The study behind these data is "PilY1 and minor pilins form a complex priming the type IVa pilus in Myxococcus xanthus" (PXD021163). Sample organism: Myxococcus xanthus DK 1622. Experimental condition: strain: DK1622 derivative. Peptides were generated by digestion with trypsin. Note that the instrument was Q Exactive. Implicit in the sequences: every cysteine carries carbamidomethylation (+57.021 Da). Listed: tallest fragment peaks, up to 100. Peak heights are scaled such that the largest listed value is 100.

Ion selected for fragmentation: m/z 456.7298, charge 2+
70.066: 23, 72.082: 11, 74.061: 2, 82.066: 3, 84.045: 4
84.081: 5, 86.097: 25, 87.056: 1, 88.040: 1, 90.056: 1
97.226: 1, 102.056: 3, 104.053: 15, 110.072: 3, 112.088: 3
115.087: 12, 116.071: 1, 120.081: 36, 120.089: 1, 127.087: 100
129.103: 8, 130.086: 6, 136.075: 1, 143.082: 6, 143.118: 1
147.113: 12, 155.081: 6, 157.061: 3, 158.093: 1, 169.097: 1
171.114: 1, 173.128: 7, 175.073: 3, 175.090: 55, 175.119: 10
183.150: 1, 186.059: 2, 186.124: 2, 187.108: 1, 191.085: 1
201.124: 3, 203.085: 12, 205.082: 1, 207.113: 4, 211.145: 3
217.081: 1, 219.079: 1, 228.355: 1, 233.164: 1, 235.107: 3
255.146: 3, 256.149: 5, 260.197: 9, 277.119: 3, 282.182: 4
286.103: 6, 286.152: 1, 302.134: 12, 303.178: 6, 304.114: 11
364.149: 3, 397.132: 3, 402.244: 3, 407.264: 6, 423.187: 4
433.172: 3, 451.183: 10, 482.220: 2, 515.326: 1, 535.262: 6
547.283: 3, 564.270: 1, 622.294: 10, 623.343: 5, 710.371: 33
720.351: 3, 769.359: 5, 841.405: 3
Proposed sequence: AMSSEFIK [99%]
Modified residues: none; Elemental formula: C40H65N9O13S; Calculated mass: 911.4423 Da; Precursor mass error: +3.1 ppm; Intensity explained: 46%; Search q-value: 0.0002
Labelled peaks:
  147.113 y1
  260.197 y2
  407.264 y3
  623.343 y5
  710.371 y6
  841.405 y7
  203.085 b2
  129.103 y1-H2O
  130.086 y1-NH3
  175.090 a2
  286.103 int SSE-H2O
  304.114 int SSE
  364.149 int SEF
  451.183 int SSEF
  84.045 immonium E-H2O
  84.081 immonium K-NH3
  86.097 immonium L/I
  102.056 immonium E
  104.053 immonium M
  120.081 immonium F